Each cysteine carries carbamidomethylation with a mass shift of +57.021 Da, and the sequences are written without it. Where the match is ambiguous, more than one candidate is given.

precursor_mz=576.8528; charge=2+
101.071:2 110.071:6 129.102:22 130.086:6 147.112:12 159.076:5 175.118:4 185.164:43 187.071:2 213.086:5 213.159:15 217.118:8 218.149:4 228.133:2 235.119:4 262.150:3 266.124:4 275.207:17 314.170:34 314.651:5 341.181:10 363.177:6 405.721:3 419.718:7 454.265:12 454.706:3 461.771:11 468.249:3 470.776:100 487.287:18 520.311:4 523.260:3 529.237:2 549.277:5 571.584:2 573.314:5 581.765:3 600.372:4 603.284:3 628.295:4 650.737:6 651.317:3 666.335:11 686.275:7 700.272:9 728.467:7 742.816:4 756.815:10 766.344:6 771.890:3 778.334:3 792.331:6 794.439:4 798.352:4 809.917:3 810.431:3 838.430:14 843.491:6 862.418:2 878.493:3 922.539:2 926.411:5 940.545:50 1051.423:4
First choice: LVPDKIPDKK (0.99)
Bond coverage: 8 of 9 | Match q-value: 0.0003 | Measured neutral mass: 1151.691 Da | Residues the ladder does not order: P7-D8
Marked peaks:
101.071 2 ?
110.071 6 ?
129.102 22 y1-H2O
130.086 6 y1-NH3
147.112 12 y1
159.076 5 ?
175.118 4 ?
185.164 43 a2
187.071 2 ?
213.086 5 internal PD
213.159 15 b2
217.118 8 ?
218.149 4 ?
228.133 2 ?
235.119 4 ?
262.150 3 ?
266.124 4 ?
275.207 17 y2
314.170 34 ?
314.651 5 ?
341.181 10 internal PDK
363.177 6 ?
405.721 3 ?
419.718 7 ?
454.265 12 internal PDKI
454.706 3 ?
461.771 11 y8-H2O 2+
468.249 3 ?
470.776 100 y8 2+
487.287 18 y4
520.311 4 y9 2+
523.260 3 ?
529.237 2 ?
549.277 5 ?
571.584 2 ?
573.314 5 ?
581.765 3 ?
600.372 4 y5
603.284 3 ?
628.295 4 ?
650.737 6 ?
651.317 3 ?
666.335 11 ?
686.275 7 ?
700.272 9 ?
728.467 7 y6
742.816 4 ?
756.815 10 ?
766.344 6 ?
771.890 3 ?
778.334 3 ?
792.331 6 ?
794.439 4 ?
798.352 4 ?
809.917 3 ?
810.431 3 ?
838.430 14 ?
843.491 6 y7
862.418 2 ?
878.493 3 b8
922.539 2 y8-H2O
926.411 5 ?
940.545 50 y8
1051.423 4 ?
Likely also present: LNQM(ox)QNFSR [z=2] - y1 175.118, b2 228.133, y2 262.150, y4 523.260, y5 651.317, y6 798.352, y7 926.411

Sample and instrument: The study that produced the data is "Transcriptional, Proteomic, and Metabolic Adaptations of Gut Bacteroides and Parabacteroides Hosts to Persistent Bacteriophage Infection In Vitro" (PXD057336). Digestion protease: trypsin. Spectra from Orbitrap Exploris 480, fragmentation method HCD.